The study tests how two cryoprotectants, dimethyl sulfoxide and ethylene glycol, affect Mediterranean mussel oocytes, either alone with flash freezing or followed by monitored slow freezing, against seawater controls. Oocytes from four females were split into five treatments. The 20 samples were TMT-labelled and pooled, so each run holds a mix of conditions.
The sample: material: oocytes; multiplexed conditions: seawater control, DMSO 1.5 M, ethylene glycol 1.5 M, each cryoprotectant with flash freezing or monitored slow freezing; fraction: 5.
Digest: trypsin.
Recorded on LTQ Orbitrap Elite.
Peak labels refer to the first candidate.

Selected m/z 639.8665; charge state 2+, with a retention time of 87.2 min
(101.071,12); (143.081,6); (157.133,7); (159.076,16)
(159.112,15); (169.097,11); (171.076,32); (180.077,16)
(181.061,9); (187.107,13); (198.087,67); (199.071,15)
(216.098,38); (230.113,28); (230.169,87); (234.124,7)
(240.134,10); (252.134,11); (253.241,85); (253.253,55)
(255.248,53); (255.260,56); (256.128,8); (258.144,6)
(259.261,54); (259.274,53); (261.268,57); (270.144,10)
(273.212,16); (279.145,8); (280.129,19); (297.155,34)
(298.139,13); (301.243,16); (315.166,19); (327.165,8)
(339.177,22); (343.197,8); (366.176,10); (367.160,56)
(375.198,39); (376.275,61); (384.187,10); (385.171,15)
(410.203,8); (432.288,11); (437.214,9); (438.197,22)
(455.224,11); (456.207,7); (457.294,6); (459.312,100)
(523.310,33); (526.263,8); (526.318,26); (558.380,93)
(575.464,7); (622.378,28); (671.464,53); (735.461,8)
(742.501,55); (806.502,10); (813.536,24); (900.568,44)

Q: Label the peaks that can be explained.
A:
376.28	y1 +K[TMT6plex]
523.31	y2 +M[Oxidation]
622.38	y3 +V
735.46	y4 +L
806.50	y5 +A
216.10	b2 +QS
315.17	b3 +V
459.31	y2-64
558.38	y3-64
671.46	y4-64
742.50	y5-64
813.54	y6-64
900.57	y7-64
198.09	b2-18
199.07	b2-17
297.16	b3-18
298.14	b3-17
384.19	b4-18
385.17	b4-17
455.22	b5-18
456.21	b5-17
526.26	b6-18
101.07	a1
230.11	int. SAA
240.13	int. VSA-18
258.14	int. VSA
343.20	int. SAAL
230.17	intact tag

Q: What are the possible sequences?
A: QSVSAALVM[Oxidation]K[TMT6plex], probability 0.99

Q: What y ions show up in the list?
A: y1, y2, y3, y4 and y5.

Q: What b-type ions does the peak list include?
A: b2 and b3.

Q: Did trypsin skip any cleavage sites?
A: It has none.

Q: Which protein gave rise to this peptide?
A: Vitellinogen open beta-sheet domain-containing protein (MGAL_10B011716, A0A8B6HL13), residues 670 to 679; the same sequence is also encoded elsewhere (other genes: 1).